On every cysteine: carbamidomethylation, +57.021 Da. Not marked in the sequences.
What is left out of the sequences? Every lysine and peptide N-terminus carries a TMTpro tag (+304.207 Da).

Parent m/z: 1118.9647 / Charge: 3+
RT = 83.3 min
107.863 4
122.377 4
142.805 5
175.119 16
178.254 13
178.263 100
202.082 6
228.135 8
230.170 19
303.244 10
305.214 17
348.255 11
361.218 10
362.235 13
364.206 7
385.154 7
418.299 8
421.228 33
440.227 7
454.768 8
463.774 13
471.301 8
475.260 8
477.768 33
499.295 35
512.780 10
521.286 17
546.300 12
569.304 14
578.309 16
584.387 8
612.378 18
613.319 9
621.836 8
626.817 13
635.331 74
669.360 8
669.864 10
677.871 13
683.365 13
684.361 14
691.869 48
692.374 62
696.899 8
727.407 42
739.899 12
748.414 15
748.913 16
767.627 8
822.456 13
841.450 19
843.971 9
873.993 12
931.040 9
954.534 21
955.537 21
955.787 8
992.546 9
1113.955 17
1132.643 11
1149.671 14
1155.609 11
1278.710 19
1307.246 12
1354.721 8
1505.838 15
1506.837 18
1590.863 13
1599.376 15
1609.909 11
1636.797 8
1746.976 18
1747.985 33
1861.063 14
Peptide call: GHLDNISNNLLIGAINIENGKANSVR
Match confidence: confident
Other possibilities: none found
Molecular formula: C132[13C]14H246N40[15N]4O45; Calculated mass: 3353.8665 Da; Mass error: +1.7 ppm; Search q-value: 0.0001; Residues whose order the peaks leave open: G13-I15, N16-I17, N19-K21, S24-V25
Explained peaks:
175.119,y(1)
202.082,internal-SN
228.135,internal-NI
305.214,whole tag
361.218,y(3)
362.235,b(1)
364.206,b(4)²⁺
421.228,b(5)²⁺
471.301,a(2)
475.260,y(4)
477.768,b(6)²⁺
499.295,b(2)
521.286,b(7)²⁺
546.300,y(5)
569.304,b(8)-H2O²⁺
578.309,b(8)²⁺
584.387,a(3)
612.378,b(3)
626.817,b(9)-NH3²⁺
635.331,b(9)²⁺
683.365,b(10)-NH3²⁺
691.869,b(10)²⁺
692.374,b(10)²⁺ 13C
727.407,b(4)
739.899,b(11)-NH3²⁺
748.414,b(11)²⁺
748.913,b(11)²⁺ 13C
841.450,b(5)
873.993,y(14)²⁺
954.534,b(6)
955.537,b(6) 13C
1132.643,y(8)-NH3
1149.671,y(8)
1155.609,b(8)
1278.710,y(9)
1505.838,y(11)
1506.837,y(11) 13C
1746.976,y(14)
1747.985,y(14) 13C

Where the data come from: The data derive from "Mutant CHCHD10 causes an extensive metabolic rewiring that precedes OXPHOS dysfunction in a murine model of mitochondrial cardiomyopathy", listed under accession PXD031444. Organism of origin: Mus musculus. Conditions of this sample: material: heart. Peptides were produced with trypsin as the protease. Instrument = Orbitrap Fusion Lumos; fragmentation = HCD.